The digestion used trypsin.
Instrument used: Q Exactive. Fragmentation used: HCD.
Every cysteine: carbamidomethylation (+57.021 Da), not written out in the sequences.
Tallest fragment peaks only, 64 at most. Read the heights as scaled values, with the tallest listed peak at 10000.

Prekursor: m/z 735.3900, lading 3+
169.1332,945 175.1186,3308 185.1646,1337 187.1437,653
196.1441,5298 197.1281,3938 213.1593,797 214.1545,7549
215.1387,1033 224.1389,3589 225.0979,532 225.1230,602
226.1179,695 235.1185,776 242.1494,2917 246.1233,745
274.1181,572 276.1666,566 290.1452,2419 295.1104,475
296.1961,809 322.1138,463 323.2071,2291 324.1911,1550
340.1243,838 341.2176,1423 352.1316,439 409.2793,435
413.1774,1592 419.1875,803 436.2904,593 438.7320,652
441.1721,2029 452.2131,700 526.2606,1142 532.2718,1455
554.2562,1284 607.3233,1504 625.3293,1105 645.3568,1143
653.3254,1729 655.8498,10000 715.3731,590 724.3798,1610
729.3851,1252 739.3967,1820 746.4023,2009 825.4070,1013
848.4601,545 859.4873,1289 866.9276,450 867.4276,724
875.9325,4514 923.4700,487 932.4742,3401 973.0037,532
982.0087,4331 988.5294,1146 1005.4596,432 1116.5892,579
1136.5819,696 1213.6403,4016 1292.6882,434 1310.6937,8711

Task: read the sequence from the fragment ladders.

The precursor ion at m/z 735.3900 carries charge 3+, so its neutral mass is 2203.148 Da.

The y series is read from the C-terminus and starts from water plus a proton (19.018):
y1 175.1186: +156.1008 = R
y2 290.1452: +115.0266 = D
y3 419.1875: +129.0423 = E
y4 532.2718: +113.0843 = L/I
y5 645.3568: +113.0850 = L/I
y6 746.4023: +101.0455 = T
y7 859.4873: +113.0850 = L/I
y8 988.5294: +129.0421 = E
y9 1116.5892: +128.0598 = Q
y10 1213.6403: +97.0511 = P
y11 1310.6937: +97.0534 = P
Intact peptide (MH+) less the final y ion: 893.46 = a stretch of undetermined residues

For the b series, read from the N-terminus and start from a proton (1.007):
b2 242.1494: +241.1421 = a gap, perhaps L/I + Q
b3 341.2176: +99.0682 = V

b 341.2176 plus y 1310.6937 differs from the neutral mass plus two protons by 553.25 = a stretch of undetermined residues

Together the steps give <241.1421>V<553.25>PPQELTLLEDR, with each open stretch written as its mass. Mass does not tell L from I, so L stands for either.

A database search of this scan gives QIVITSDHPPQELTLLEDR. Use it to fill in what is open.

241.1421 Da is QI, whose residues add up to 241.143.
553.25 Da is ITSDH, whose residues add up to 553.250.
Whole peptide: calculated 2203.148 Da, measured 2203.148.

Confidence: 0.99
Peak labels: y1+ 175.1186 | internal IV-CO 185.1646 | internal IT-CO 187.1437 | internal IT-H2O 197.1281 | internal IV 213.1593 | a2+ 214.1545 | internal IT 215.1387 | b2-H2O+ 224.1389 | b2-NH3+ 225.1230 | internal PQ 226.1179 | internal HP 235.1185 | b2+ 242.1494 | y2+ 290.1452 | internal SDH-H2O 322.1138 | b3-H2O+ 323.2071 | b3-NH3+ 324.1911 | internal SDH 340.1243 | b3+ 341.2176 | y3+ 419.1875 | b4-H2O+ 436.2904 | b8-H2O++ 438.7320 | internal TSDH 441.1721 | internal PPQE 452.2131 | y4+ 532.2718 | y10++ 607.3233 | y5+ 645.3568 | y11++ 655.8498 | y12-H2O++ 715.3731 | y12++ 724.3798 | precursor-H2O+++ 729.3851 | b7-H2O+ 739.3967 | y6+ 746.4023 | y14++ 825.4070 | y7+ 859.4873 | y15-H2O++ 866.9276 | y15-H2O++ M+1 867.4276 | y15++ 875.9325 | y16-H2O++ 923.4700 | y16++ 932.4742 | y17-H2O++ 973.0037 | y17++ 982.0087 | y8+ 988.5294 | y9+ 1116.5892 | y10+ 1213.6403 | y11-H2O+ 1292.6882 | y11+ 1310.6937